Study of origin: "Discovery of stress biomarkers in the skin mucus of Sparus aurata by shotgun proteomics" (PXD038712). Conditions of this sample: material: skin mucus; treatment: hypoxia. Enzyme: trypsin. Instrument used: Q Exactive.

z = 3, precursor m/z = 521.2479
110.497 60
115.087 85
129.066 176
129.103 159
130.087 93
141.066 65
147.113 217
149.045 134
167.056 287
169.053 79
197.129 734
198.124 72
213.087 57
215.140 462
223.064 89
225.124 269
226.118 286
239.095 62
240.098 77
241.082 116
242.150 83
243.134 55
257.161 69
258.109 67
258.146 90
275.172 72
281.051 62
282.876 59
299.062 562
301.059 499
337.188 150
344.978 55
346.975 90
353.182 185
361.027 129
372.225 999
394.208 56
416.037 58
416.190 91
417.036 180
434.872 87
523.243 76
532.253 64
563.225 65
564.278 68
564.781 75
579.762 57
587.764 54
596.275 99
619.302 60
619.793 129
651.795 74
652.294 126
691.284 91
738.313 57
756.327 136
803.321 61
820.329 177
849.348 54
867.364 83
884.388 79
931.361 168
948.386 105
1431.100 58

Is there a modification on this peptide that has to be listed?
Yes; oxidation on M6.

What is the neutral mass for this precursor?
Multiplying (m/z − 1.00728) by 3 gives a neutral mass of 1560.722 Da.

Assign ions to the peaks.
y1 +K 147.113, y2 +Q 275.172, y3 +P 372.225, y7++ 394.208, y10++ +EQM[Oxidation] 596.275, b2 +EL 243.134, y1-H2O 129.103, y1-NH3 130.087, y2-H2O 257.161, y2-NH3 258.146, y9-NH3++ 523.243, y10-CH4SO++ 564.278, y10-NH3++ 587.764, y11-NH3++ 651.795, b2-H2O 225.124, b3-H2O 353.182, a2 215.140, internal-SRGD 416.190, y10-CH4SO++ iso1 564.781

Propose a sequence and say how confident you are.
ELQEQM[Oxidation]SRGDPQK
Reliability: 0.99

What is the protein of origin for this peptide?
Basic leucine zipper and W2 domains 1a (BZW1, A0A671YUH8), residues 323 to 335; it is shared, with other genes numbering 1.

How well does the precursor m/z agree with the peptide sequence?
By calculation the m/z is 521.2473, which means an error of +1.1 ppm.

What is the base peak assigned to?
At m/z 372.225: y3, corresponding to the last 3 residues (PQK), charge 1+.

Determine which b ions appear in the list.
b2.